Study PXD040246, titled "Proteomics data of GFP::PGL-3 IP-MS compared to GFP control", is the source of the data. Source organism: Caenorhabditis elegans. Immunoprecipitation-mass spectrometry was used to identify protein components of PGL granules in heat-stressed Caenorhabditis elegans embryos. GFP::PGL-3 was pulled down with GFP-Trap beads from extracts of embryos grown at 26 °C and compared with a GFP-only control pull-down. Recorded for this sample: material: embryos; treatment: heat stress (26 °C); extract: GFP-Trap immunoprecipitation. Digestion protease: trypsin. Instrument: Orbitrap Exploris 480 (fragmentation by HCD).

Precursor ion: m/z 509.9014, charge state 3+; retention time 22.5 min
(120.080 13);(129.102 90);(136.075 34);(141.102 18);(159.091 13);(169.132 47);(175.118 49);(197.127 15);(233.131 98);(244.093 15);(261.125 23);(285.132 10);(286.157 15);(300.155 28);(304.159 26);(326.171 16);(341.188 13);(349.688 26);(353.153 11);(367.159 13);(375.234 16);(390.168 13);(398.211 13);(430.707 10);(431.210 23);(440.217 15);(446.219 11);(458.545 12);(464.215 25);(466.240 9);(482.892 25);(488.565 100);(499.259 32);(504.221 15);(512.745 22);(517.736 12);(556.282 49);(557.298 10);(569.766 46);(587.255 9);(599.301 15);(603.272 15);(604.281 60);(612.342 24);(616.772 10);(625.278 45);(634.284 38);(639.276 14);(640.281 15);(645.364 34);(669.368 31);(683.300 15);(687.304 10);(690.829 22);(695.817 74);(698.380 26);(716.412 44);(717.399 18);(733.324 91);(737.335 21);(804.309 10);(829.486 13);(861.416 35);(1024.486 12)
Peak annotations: 175.12 = y1 +R, 304.16 = y2 +E, 604.28 = y4 +NW, 733.32 = y5 +E, 861.42 = y6 +K, 431.21 = y6 2+, 1024.49 = y7 +Y, 512.75 = y7 2+, 569.77 = y8 2+ +N, 634.28 = y9 2+ +E, 690.83 = y10 2+ +L, 261.13 = b2 +M[Oxidation]L, 390.17 = b3 +E, 587.26 = y4-NH3, 625.28 = y9-H2O 2+, 197.13 = b2-CH4SO, 326.17 = b3-CH4SO, 603.27 = b5-CH4SO, 233.13 = a2, 488.57 = parent-CH4SO 3+, 136.08 = immonium Y, 159.09 = immonium W
Possible identities:
- M[Oxidation]LENYKENWER - almost certain, 99%
Modified residues: oxidation on M1; Elemental formula: C66H98N18O22S; Calculated mass: 1526.6824 Da; Cleavages seen: 9 of 10; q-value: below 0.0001